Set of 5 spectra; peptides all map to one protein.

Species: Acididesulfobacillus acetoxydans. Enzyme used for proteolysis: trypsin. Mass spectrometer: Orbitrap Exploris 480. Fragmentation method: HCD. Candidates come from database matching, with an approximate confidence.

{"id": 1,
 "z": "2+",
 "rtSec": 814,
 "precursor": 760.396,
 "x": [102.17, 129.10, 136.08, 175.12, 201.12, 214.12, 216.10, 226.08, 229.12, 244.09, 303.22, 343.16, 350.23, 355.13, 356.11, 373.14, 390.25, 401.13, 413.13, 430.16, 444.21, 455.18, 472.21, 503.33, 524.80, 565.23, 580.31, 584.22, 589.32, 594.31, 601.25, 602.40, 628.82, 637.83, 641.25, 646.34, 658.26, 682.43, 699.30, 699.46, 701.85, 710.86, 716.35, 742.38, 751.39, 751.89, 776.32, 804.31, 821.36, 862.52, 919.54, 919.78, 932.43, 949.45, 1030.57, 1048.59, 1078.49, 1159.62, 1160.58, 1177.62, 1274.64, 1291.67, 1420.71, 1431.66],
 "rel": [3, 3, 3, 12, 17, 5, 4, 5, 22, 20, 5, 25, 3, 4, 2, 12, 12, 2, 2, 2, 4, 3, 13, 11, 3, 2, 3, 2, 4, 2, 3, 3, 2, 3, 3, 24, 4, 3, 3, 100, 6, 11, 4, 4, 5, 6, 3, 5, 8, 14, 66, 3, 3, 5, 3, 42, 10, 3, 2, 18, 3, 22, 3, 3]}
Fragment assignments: 175.12 (y1), 303.22 (y2), 390.25 (y3), 503.33 (y4), 602.40 (y5), 699.46 (y6), 350.23 (y6^2+), 862.52 (y7), 919.54 (y8), 1048.59 (y9), 524.80 (y9^2+), 1177.62 (y10), 589.32 (y10^2+), 1291.67 (y11), 646.34 (y11^2+), 1420.71 (y12), 710.86 (y12^2+), 229.12 (b2), 343.16 (b3), 472.21 (b4), 601.25 (b5), 658.26 (b6), 682.43 (y6-NH3), 1030.57 (y9-H2O), 1159.62 (y10-H2O), 580.31 (y10-H2O^2+), 1274.64 (y11-NH3), 637.83 (y11-NH3^2+), 701.85 (y12-H2O^2+), 455.18 (b4-NH3), 584.22 (b5-NH3), 641.25 (b6-NH3), 804.31 (b7-NH3), 201.12 (a2), 444.21 (a4), 751.39 (p-H2O^2+), 751.89 (p-NH3^2+), 216.10 (int(EN-CO)), 226.08 (int(EN-H2O)), 244.09 (int(EN)), 355.13 (int(ENE-H2O)), 373.14 (int(ENE)), 430.16 (int(NEEG)), 136.08 (Imm-Y)
ID: VENEEGYPVLSKR
Probability: 0.99

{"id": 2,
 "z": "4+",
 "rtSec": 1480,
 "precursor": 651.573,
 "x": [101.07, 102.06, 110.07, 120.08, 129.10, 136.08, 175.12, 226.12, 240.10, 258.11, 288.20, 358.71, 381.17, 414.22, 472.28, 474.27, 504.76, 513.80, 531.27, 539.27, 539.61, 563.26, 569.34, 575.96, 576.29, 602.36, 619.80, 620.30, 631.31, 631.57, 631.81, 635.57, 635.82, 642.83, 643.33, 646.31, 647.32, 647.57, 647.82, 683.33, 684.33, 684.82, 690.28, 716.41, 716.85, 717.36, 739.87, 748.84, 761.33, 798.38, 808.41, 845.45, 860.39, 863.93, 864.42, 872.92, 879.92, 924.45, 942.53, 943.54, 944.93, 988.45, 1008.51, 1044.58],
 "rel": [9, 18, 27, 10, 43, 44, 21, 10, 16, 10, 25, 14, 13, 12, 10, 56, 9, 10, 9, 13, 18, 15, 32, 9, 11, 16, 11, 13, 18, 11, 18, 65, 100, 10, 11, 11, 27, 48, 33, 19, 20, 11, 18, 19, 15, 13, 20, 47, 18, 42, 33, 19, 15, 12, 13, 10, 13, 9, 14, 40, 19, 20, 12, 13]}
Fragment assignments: 175.12 (y1), 288.20 (y2), 474.27 (y4), 602.36 (y5), 716.41 (y6), 358.71 (y6^2+), 845.45 (y7), 1008.51 (y8), 504.76 (y8^2+), 683.33 (y11^2+), 739.87 (y12^2+), 808.41 (y13^2+), 539.27 (y13^3+), 690.28 (b6), 761.33 (b7), 381.17 (b7^2+), 860.39 (b8), 988.45 (b9), 563.26 (b10^2+), 619.80 (b11^2+), 684.33 (b12^2+), 748.84 (b13^2+), 798.38 (b14^2+), 879.92 (b15^2+), 414.22 (y7-H2O^2+), 863.93 (y14-NH3^2+), 924.45 (b9-CH4SO), 635.57 (p-CH4SO^4+), 647.32 (p-NH3^4+), 240.10 (int(AGE-H2O)), 258.11 (int(AGE)), 101.07 (Imm-Q), 102.06 (Imm-E), 110.07 (Imm-H), 136.08 (Imm-Y), 539.61 (y13^3+ M+1), 620.30 (b11^2+ M+1), 635.82 (p-CH4SO^4+ M+1), 647.57 (p-NH3^4+ M+1), 647.82 (p-NH3^4+ M+2)
ID: RAGEM[Oxidation]EAVQHLEEVYENKGEIR
Probability: 0.99

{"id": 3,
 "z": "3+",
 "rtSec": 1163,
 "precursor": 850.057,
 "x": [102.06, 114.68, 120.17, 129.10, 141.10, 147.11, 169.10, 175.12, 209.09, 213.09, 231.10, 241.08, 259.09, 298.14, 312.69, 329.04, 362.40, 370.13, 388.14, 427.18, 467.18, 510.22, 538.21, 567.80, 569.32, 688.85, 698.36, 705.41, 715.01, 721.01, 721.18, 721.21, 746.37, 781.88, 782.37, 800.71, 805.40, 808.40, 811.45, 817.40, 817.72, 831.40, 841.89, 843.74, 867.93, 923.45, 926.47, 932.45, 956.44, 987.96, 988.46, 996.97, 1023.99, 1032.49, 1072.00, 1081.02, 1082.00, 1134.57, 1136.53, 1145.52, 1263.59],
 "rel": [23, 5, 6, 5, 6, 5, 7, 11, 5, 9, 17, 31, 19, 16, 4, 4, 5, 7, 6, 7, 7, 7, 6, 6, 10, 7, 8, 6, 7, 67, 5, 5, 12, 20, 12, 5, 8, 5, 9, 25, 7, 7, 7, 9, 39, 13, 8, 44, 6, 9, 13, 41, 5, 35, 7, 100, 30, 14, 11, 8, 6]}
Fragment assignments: 175.12 (y1), 569.32 (y4), 698.36 (y5), 811.45 (y6), 926.47 (y7), 1134.57 (y9), 567.80 (y9^2+), 688.85 (y11^2+), 746.37 (y12^2+), 781.88 (y13^2+), 817.40 (y14^2+), 867.93 (y15^2+), 932.45 (y16^2+), 996.97 (y17^2+), 1032.49 (y18^2+), 1081.02 (y19^2+), 721.01 (y19^3+), 1145.52 (y20^2+), 259.09 (b2), 388.14 (b3), 808.40 (y14-H2O^2+), 923.45 (y16-H2O^2+), 987.96 (y17-H2O^2+), 988.46 (y17-NH3^2+), 1023.99 (y18-NH3^2+), 1072.00 (y19-H2O^2+), 1136.53 (y20-H2O^2+), 241.08 (b2-H2O), 370.13 (b3-H2O), 467.18 (b4-H2O), 538.21 (b5-H2O), 102.06 (a1), 231.10 (a2), 141.10 (int(PA-CO)), 169.10 (int(PA)), 298.14 (int(EPA)), 427.18 (int(EEPA))
ID: EEEPAEETAADLEHADLEHKER
Probability: 0.99

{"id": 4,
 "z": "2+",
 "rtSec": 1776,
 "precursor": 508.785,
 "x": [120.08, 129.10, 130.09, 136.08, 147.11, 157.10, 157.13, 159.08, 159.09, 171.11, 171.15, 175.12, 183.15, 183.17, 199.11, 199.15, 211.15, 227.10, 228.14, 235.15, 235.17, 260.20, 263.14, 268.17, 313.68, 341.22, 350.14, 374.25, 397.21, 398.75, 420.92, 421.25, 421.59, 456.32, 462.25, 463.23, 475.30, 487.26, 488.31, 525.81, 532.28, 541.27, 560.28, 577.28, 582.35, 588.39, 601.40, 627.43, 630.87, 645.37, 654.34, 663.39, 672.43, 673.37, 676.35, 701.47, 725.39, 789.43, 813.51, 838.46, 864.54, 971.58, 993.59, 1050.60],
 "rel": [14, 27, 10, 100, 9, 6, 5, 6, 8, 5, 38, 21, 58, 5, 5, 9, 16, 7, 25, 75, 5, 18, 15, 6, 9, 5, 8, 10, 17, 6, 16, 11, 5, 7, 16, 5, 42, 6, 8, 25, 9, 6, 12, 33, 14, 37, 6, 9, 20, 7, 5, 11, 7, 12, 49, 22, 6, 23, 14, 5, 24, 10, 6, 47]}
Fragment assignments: 175.12 (y1), 462.25 (y4), 577.28 (y5), 676.35 (y6), 789.43 (y7), 228.14 (b3), 341.22 (b4)
ID: GGLLVDVGMR
Probability: 0.99
Apparently also in the isolation window: YVPLGEYLLTAKR [z=3] - 263.14 (b2), 374.25 (y3), 475.30 (y4), 588.39 (y5), 701.47 (y6), 864.54 (y7), 1050.60 (y9)

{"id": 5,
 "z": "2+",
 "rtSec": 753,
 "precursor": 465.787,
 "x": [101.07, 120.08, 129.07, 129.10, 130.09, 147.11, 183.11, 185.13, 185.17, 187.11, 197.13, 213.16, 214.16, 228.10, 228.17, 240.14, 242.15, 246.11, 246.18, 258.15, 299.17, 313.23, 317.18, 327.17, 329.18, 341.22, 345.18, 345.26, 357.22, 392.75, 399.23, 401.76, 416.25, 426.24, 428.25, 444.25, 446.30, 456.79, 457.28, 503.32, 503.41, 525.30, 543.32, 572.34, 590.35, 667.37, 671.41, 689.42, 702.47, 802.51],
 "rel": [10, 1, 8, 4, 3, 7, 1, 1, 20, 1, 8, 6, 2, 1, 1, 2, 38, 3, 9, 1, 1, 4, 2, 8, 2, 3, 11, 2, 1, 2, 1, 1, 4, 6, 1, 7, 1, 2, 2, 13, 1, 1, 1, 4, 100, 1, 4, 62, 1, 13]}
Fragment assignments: 147.11 (y1), 246.18 (y2), 446.30 (y4), 503.32 (y5), 590.35 (y6), 689.42 (y7), 802.51 (y8), 401.76 (y8^2+), 129.07 (b2), 242.15 (b3), 341.22 (b4), 428.25 (b5), 129.10 (y1-H2O), 130.09 (y1-NH3), 228.17 (y2-H2O), 572.34 (y6-H2O), 671.41 (y7-H2O), 392.75 (y8-H2O^2+), 667.37 (b8-H2O), 101.07 (a2), 214.16 (a3), 313.23 (a4), 456.79 (p-H2O^2+), 185.13 (int(AL)), 185.17 (int(LV-CO)), 187.11 (int(VS)), 213.16 (int(LV)), 228.10 (int(SGT-H2O)), 240.14 (int(GTV-H2O)), 246.11 (int(SGT)), 258.15 (int(GTV)), 345.18 (int(VSGT)), 357.22 (int(LVSG))
ID: GALVSGTVVK
Probability: 0.99

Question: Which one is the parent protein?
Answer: 4-hydroxy-3-methylbut-2-enyl diphosphate reductase (ispH, A0A8S0WGN4).

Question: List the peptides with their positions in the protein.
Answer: EEEPAEETAADLEHADLEHKER (289-310), GALVSGTVVK (325-334), VENEEGYPVLSKR (382-394), RAGEMEAVQHLEEVYENKGEIR (395-416), GGLLVDVGMR (425-434).

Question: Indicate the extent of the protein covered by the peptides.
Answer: The peptides include 77 of the 692 residues of the protein (11%).